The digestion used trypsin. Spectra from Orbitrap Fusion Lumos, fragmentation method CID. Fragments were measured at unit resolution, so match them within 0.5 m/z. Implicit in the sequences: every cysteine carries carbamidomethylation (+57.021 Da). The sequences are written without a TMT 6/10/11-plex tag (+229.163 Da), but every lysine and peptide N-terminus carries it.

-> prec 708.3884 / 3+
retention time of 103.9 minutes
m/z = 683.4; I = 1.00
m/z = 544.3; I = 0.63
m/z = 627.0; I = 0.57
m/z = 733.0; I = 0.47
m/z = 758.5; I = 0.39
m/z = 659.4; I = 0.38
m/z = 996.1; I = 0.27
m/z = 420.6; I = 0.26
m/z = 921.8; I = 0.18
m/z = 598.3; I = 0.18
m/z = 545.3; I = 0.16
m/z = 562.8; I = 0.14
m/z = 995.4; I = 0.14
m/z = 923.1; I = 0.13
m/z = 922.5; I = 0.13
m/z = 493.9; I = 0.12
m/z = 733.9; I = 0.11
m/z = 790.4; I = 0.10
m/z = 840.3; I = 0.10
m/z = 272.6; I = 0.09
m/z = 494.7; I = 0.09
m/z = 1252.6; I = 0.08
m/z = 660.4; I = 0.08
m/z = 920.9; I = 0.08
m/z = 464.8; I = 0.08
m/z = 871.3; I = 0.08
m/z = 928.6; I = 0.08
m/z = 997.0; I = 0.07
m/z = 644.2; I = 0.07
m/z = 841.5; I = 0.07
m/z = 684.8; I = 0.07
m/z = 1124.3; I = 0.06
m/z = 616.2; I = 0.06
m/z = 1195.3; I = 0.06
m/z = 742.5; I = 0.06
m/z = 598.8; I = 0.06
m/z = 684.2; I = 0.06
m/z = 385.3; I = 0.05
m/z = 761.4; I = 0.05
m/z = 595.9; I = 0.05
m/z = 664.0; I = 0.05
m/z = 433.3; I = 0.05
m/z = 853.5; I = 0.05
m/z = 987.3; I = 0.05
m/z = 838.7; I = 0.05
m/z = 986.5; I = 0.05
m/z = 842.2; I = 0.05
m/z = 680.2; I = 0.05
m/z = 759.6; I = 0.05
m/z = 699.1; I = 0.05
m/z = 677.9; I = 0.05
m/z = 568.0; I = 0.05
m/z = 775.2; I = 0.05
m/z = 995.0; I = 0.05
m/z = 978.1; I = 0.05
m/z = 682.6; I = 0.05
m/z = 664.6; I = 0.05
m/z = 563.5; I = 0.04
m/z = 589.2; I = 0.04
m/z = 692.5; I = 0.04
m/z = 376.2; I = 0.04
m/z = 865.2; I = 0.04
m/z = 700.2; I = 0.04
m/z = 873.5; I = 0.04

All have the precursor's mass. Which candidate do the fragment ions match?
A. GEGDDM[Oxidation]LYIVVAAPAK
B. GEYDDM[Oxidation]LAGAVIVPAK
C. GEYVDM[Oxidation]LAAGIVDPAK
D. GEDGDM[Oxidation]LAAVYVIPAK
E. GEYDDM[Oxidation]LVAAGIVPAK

Final answer: C, GEYVDM[Oxidation]LAAGIVDPAK.

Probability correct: 0.99
Peak assignments:
683.4,b11++
544.3,y3+
627.0,b10++
733.0,b12++
758.5,y5+
659.4,y4+
598.3,b9++
545.3,y3+ iso1
562.8,b8++
922.5,b6-H2O+
790.4,b13++
272.6,y3++
1252.6,b10+
928.6,y7+
853.5,y6-H2O+
759.6,y5+ iso1
376.2,y1+